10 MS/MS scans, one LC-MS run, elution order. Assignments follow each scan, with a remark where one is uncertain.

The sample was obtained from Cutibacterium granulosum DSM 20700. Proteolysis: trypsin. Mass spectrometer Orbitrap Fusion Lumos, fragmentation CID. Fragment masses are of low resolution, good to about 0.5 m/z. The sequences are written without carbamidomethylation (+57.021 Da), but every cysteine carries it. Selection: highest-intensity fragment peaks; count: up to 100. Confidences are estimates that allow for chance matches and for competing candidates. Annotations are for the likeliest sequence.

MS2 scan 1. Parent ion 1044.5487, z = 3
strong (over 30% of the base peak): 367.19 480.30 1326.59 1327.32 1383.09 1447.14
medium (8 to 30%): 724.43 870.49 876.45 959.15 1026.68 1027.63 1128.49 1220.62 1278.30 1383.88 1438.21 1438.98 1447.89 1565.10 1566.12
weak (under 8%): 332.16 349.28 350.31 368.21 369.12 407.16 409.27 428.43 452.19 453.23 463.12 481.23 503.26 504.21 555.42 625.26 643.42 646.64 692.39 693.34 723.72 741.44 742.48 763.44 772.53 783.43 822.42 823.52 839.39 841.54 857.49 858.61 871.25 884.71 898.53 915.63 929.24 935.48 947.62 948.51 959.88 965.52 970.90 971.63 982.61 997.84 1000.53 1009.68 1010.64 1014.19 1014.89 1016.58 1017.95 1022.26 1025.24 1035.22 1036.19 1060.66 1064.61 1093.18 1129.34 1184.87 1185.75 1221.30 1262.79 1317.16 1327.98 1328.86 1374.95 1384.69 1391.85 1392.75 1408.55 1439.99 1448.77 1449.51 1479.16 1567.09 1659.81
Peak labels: y25++ (1326.59); y27++ (1447.14); y26++ (1383.09); b4 (480.30); b3 (367.19); y23++ (1220.62); y16++ (870.49); y21++ (1128.49); y27-H2O++ or y27-NH3++ (1438.21); b8 (876.45); y19++ (1036.19); b9 (947.62); b6 (692.39); b7 (763.44); b3 isotope (368.21); y22++ (1184.87); b4 isotope (481.23); y10 (1064.61); b10 (1060.66); b12 (1262.79); b9 isotope (948.51); b13 (1391.85)
Peptide call: THQLPDALAIMAEHRPPSTPVAVVSHAER as its M+1 isotope, secure
PTMs: none
Elemental formula: C136H220N42O41S

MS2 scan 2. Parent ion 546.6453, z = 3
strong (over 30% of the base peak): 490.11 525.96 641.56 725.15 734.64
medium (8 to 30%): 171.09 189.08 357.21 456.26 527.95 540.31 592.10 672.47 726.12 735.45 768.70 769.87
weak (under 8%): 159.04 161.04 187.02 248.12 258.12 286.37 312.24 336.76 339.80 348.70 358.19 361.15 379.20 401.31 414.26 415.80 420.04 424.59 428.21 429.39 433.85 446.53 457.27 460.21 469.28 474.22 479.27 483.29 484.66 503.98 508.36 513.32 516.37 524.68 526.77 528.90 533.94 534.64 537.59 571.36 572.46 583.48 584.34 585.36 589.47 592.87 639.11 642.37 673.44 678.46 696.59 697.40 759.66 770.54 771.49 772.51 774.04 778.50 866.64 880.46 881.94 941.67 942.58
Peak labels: y14++ (725.15); b2 (189.08); y4-H2O (456.26); y15++ (768.70); y6 (672.47); b2-H2O (171.09); y5 (571.36); y11++ (589.47); b10++ (483.29); b11++ (533.94); y6 isotope (673.44); a2 (161.04); y9 (941.67); b5 (460.21); y5 isotope (572.46); y9 isotope (942.58)
Peptide call: TSGDVVHGLVTPLLTK as its M+1 isotope, probable
PTMs: none
Elemental formula: C73H125N19O23

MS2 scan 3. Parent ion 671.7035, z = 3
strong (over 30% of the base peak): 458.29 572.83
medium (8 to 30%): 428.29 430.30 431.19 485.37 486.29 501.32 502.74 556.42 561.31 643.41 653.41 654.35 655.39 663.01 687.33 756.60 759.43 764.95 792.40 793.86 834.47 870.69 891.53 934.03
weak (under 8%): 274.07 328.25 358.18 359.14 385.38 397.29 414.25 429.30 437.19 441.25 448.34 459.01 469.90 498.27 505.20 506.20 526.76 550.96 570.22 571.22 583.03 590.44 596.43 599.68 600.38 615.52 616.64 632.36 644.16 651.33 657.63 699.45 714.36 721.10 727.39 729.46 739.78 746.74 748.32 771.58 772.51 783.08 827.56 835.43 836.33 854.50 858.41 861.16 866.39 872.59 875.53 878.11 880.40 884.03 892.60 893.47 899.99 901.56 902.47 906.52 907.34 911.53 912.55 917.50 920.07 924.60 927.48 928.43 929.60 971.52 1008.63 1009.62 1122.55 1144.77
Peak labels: y4 (430.30); y9 (891.53); y5 (501.32); b11++ (561.31); b13-H2O++ (654.35); b16++ (792.40); y7 (687.33); b15++ (756.60); y8 (834.47); y4 isotope (431.19); y10++ (502.74); y9 isotope (892.60); b10 (1008.63); y8 isotope (835.43); b4 (358.18); b6 (570.22); b7 (699.45)
Peptide call: KAGTPDEPLVLGFDAAGVVR as its M+1 isotope, secure
PTMs: none
Elemental formula: C90H146N24O28

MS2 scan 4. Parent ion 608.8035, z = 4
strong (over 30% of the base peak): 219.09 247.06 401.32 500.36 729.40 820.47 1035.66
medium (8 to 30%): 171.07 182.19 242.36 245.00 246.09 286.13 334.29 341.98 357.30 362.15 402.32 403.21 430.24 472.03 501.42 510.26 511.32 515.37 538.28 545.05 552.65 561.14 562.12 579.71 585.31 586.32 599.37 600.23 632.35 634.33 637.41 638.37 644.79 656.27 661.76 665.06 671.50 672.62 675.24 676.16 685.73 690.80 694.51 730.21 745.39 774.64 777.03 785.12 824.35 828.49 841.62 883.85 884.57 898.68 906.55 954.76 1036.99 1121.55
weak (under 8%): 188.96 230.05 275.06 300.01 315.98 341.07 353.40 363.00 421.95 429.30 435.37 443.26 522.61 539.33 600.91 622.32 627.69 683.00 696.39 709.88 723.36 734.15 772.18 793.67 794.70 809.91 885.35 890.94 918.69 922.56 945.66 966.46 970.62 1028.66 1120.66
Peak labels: y4 (500.36); a2 (219.09); y18+++ (729.40); y17++ or y9-H2O (1035.66); y3 (401.32); b2 (247.06); y11++ (665.06); y4 isotope (501.42); b3 (362.15); b5 (562.12); y5 (637.41); b6 (675.24); y7 (841.62); y10++ (585.31); b14++ (824.35); b10++ (632.35); b6 isotope (676.16); y5 isotope (638.37); b3 isotope (363.00)
Peptide call: DMDEAIKYHCDVLGFHVLLR as its M+1 isotope, secure
PTMs: only the fixed ones
Elemental formula: C108H167N29O31S2

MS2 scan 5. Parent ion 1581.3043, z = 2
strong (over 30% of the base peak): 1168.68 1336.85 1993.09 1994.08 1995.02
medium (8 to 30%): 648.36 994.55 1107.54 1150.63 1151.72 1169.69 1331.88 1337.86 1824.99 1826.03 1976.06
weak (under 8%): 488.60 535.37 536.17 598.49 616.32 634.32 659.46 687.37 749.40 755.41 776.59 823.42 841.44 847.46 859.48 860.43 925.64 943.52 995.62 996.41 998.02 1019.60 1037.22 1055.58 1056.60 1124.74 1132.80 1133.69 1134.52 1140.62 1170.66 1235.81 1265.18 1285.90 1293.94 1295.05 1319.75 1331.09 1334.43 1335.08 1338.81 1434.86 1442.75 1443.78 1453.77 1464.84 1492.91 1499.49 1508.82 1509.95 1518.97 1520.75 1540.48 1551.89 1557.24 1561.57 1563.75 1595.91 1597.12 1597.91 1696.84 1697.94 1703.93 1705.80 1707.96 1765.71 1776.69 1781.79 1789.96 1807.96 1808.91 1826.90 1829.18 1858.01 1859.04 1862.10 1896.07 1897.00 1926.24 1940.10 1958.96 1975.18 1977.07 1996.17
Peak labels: y18 isotope (1994.08); y18 (1993.09); b11 (1168.68); y11 or b13 (1336.85); b11 isotope (1169.69); y16 or b18 (1824.99); b11-NH3 or y21++ (1151.72); y8 (994.55); y18-NH3 (1976.06); b11-H2O (1150.63); y9 (1107.54); y5 (648.36); y18-NH3 isotope (1977.07); b8 (859.48); y7 (847.46); b10 (1055.58); y15 (1696.84); b6 (634.32); b10 isotope (1056.60); y15 isotope (1697.94); y8 isotope (995.62); y13 isotope (1509.95); y6 (776.59); y14 (1595.91); b8 isotope (860.43); y13 (1508.82); b14 (1464.84); y17 isotope (1897.00); a11 (1140.62); y10 (1235.81); b6-H2O (616.32); y17 (1896.07); b8-H2O (841.44)
Peptide call: KTTDSTPQPVIPAQTSGDTQLFAQSWISR as its M+1 isotope, probable; alternatively KTTDSTPQPVIPAQTSGDTQ(deam)LFAQSWISR, outside chance
The 1 Da shift has two readings: isotope or deamidation.
PTMs: none
Elemental formula: C138H218N38O47

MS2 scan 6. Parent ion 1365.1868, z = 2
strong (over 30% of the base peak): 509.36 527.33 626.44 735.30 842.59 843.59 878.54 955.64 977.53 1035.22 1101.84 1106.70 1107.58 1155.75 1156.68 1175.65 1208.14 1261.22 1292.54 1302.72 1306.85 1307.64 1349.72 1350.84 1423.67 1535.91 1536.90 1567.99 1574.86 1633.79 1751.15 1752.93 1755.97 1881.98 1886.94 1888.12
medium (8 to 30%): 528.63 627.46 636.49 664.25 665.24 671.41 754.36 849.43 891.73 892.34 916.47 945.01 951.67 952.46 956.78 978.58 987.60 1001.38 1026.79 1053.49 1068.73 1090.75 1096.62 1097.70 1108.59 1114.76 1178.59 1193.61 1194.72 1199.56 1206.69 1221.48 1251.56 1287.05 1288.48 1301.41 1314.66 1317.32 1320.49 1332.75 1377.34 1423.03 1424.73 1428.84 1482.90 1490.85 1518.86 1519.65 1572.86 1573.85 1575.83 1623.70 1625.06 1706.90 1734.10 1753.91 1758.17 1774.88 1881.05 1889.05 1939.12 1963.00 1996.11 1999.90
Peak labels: y20++ or b21++ (1101.84); y14 (1535.91); y8 (842.59); y6 (626.44); b11 (1106.70); y14 isotope (1536.90); y11 (1155.75); y9 (955.64); y5 or b6 (527.33); y8 isotope (843.59); b18 (1886.94); b11 isotope (1107.58); b12-H2O (1175.65); b17-H2O (1755.97); b10 (977.53); y13 (1349.72); b6-H2O (509.36); b12 (1193.61); y13-NH3 (1332.75); y9 isotope (956.78); b10 isotope (978.58); y17 (1881.05); a7 (636.49); b15 (1573.85); y10 (1068.73); b19++ (987.60); y6 isotope (627.46); y14-NH3 (1518.86)
Peptide call: VGAAVEHALEESWGHSLLSEVPDPAK as its M+1 isotope, secure
PTMs: none
Elemental formula: C121H186N32O40

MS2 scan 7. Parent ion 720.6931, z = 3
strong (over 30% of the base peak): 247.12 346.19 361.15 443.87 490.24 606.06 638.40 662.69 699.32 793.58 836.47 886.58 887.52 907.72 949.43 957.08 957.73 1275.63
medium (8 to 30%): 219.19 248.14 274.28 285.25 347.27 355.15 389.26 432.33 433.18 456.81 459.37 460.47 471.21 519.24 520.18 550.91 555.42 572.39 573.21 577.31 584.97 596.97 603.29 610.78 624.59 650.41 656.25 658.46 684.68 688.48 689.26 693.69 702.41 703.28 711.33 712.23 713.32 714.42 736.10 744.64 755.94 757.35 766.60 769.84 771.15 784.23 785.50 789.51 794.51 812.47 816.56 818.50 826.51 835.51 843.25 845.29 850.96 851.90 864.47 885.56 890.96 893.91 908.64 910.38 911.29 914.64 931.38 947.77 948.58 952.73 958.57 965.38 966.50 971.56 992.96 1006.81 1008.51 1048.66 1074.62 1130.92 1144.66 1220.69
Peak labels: y15++ (907.72); y4 (490.24); b3 (346.19); b2 (247.12); y16++ (957.08); y13++ (793.58); y16+++ (638.40); a2 (219.19); b14++ (835.51); y10++ (610.78); y14++ (850.96); y6 (766.60); y8 (1008.51); b4 (459.37); y10 (1220.69); y17++ or b17++ (1006.81)
Peptide call: M(ox)VVLDIDHPDIEEFIETK as its M+1 isotope, secure
PTMs: oxidation on M1
Elemental formula: C96H151N21O33S

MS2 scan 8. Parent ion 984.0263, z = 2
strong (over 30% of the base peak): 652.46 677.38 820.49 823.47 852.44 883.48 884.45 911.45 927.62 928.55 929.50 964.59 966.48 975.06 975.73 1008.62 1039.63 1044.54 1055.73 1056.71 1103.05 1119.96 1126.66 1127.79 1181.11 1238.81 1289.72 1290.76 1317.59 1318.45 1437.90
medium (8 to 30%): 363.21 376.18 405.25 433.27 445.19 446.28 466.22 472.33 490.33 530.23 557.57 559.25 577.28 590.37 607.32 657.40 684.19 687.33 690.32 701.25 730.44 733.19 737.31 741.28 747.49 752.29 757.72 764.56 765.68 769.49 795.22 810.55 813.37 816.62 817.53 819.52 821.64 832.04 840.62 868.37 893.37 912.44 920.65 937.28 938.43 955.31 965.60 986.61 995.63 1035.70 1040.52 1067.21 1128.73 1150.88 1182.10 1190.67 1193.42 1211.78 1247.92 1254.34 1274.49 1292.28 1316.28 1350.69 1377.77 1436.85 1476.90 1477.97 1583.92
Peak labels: y8 (927.62); y10 (1055.73); y10 isotope (1056.71); y11 (1126.66); b8 (911.45); y8 isotope (928.55); b10 (1039.63); b6 (677.38); y12 (1289.72); y4 (490.33); y4-H2O (472.33); b10 isotope (1040.52); b14 (1476.90); y13 (1436.85); b5 (530.23); b8 isotope (912.44); b8-H2O (893.37); b13 (1377.77); b14 isotope (1477.97)
Peptide call: VGMELFYAAGPQIVTELK as its M+1 isotope, probable
PTMs: none
Elemental formula: C91H144N20O26S

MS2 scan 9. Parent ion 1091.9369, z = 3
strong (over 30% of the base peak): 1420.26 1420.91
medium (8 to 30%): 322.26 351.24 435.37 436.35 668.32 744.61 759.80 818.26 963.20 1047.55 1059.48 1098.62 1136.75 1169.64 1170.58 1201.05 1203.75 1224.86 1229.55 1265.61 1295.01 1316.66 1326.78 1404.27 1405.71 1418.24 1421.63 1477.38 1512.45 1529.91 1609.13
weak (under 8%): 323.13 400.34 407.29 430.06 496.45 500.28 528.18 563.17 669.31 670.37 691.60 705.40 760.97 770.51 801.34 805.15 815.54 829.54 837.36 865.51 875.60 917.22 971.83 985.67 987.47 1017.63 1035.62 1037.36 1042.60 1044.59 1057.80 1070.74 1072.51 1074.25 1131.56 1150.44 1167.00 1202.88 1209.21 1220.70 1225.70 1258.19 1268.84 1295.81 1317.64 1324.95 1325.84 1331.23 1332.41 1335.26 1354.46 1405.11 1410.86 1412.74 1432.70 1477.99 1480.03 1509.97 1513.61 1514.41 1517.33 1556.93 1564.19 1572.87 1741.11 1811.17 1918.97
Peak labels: y26++ (1420.26); y28++ (1512.45); b4 (435.37); b7 (744.61); b3 (322.26); y11 (1203.75); b22++ (1170.58); y9 (1047.55); b12 (1295.01); b26++ (1405.71); y23++ (1265.61); b18++ (971.83); b9 (985.67); y22++ (1209.21)
Peptide call: LHAIPVLLQLPVGAEDKFEGVIDLIEMN(deam)AK, uncertain

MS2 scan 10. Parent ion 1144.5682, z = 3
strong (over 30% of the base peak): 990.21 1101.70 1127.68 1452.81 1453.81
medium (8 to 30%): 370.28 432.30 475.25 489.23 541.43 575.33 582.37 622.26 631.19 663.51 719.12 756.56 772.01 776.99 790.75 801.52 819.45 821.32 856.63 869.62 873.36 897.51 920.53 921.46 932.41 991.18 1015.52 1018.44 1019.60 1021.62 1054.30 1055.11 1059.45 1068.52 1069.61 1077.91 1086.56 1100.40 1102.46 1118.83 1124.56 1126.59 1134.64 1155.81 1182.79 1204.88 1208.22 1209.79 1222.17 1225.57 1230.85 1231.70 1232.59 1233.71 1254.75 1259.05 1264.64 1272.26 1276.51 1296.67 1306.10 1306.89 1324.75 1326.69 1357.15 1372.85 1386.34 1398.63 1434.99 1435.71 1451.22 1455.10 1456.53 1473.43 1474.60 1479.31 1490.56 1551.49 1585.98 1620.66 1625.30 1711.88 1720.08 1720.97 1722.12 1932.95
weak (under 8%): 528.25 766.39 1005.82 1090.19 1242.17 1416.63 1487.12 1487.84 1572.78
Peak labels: b14 (1452.81); b14 isotope (1453.81); y20++ (990.21); y17++ (856.63); y9 (921.46); b13 (1324.75); y21++ (1054.30); y26++ (1306.89); b17 (1720.08); b11-H2O (1134.64); y5 (475.25); b8-H2O (801.52); y10 (1068.52); y27++ (1357.15); b17 isotope (1720.97); y6 (622.26); y10 isotope (1069.61); y17 (1711.88); b8 (819.45)
Peptide call: VVVYVASTADFTAQPAVAN(deam)GASELFGEIFGDAGR as its M+1 isotope, favoured; alternatively VVVYVASTADFTAQ(deam)PAVAN(deam)GASELFGEIFGDAGR, outside chance
The 1 Da shift has two readings: isotope or deamidation.